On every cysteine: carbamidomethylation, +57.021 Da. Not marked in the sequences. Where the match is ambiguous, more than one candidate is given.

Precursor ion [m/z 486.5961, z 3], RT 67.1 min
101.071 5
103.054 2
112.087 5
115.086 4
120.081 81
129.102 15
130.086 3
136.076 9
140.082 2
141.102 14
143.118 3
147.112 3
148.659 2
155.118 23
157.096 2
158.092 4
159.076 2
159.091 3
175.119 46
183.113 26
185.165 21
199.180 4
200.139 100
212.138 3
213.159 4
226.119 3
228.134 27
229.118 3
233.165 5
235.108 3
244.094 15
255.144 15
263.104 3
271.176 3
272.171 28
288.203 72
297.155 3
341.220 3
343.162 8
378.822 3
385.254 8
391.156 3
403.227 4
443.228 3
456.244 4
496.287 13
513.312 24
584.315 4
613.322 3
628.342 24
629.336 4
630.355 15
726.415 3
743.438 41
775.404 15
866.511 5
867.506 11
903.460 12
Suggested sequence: VIADGVGAFDQIPR (0.99)
Intensity explained: 47% | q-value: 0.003 | Precursor neutral mass: 1456.766 Da | Order not fixed by the main ion series: V1-I2, A3-G5, G7-A8
Annotated peaks: y1+ at 175.119 | y2+ at 272.171 | y3+ at 385.254 | y4+ at 513.312 | y5+ at 628.342 | y6+ at 775.404 | y8+ at 903.460 | b2+ at 213.159 | b5+ at 456.244 | y1-NH3+ at 158.092 | y2-NH3+ at 255.144 | y4-NH3+ at 496.287 | y8-H2O++ at 443.228 | a2+ at 185.165 | VGA internal at 228.134 | ADG internal at 244.094 | ADGV internal at 343.162 | imm. Q at 101.071 | imm. R-NH3 at 112.087 | imm. F at 120.081

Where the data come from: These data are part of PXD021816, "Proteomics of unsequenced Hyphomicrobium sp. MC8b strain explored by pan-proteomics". The analysed material came from Hyphomicrobium sp. MC8b. Digest: trypsin. Data acquired on Q Exactive HF.